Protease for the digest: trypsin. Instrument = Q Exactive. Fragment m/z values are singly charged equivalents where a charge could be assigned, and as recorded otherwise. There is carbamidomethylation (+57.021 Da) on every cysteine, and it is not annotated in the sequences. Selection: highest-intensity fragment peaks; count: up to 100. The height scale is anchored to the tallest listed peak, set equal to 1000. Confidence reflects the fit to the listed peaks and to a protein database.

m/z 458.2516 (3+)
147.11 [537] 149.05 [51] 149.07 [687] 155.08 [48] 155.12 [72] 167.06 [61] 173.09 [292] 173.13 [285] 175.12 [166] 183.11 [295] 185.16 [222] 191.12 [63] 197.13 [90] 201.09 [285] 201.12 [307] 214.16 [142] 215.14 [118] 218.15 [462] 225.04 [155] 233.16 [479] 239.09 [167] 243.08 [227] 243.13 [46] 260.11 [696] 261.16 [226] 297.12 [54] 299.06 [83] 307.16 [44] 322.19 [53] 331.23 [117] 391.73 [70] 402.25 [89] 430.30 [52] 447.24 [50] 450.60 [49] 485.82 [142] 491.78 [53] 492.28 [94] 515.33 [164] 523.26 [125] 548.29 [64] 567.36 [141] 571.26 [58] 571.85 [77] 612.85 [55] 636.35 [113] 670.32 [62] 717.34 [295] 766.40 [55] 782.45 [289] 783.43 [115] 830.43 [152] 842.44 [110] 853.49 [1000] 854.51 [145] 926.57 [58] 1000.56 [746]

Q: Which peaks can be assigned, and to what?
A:
mz,ion
147.11,y1 +K
218.15,y2 +A
331.23,y3 +I
430.30,y4 +V
567.36,y5 +H
782.45,y7 +TN
391.73,y7++
853.49,y8 +A
1000.56,y9 +F
260.11,b2 +MQ
201.12,y2-NH3
491.78,y9-H2O++
612.85,y11-NH3++
243.08,b2-NH3
155.08,int. AT-H2O
173.09,int. AT
233.16,int. IF-CO
261.16,int. IF

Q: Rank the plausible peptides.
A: MQIFATNHVIAK (near certain)

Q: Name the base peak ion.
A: At m/z 853.49 the ion is y8, which denotes the last 8 residues (ATNHVIAK), charge 1+.

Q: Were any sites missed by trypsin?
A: It has none.

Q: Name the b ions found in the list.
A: b2.

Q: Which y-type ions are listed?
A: y1, y2, y3, y4, y5, y7, y8 and y9.